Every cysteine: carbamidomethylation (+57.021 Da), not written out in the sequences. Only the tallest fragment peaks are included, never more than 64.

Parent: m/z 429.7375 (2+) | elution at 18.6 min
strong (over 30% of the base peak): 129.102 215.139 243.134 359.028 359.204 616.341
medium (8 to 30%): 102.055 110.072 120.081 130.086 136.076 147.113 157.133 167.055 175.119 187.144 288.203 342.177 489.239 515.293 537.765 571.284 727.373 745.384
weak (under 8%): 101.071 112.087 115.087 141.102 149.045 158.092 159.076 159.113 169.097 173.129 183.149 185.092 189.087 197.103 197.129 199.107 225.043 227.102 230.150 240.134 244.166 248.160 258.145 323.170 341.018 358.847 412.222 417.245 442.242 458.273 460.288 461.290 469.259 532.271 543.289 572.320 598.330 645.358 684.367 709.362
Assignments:
y1	175.119
y3	359.204
y4	458.273
y5	515.293
y6	616.341
y7	745.384
b2	243.134
y1-NH3	158.092
y3-NH3	342.177
y6-H2O	598.330
y7-H2O	727.373
a2	215.139
internal-TG	159.076
internal-PS	185.092
internal-VP	197.129
internal-TGV-H2O	240.134
internal-TGV	258.145
imm E	102.055
imm R-NH3	112.087
Assignment: LETGVPSR
Confidence: confident
Competing matches: none close
Mods: none
Precursor mass error: -0.3 ppm
Intensity explained: 52%
Bonds covered: 6 of 7
Protein match: Immunoglobulin kappa variable 1-33 (IGKV1-33, P01594)
Position in protein: 76-83
Taxon: Homo sapiens
Observed mass: 857.460 Da
Specificity: one end was not made by the enzyme

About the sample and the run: The study covers Homo sapiens and Mycobacterium tuberculosis H37Rv. The sample was digested using trypsin. Acquisition instrument: Q Exactive HF-X.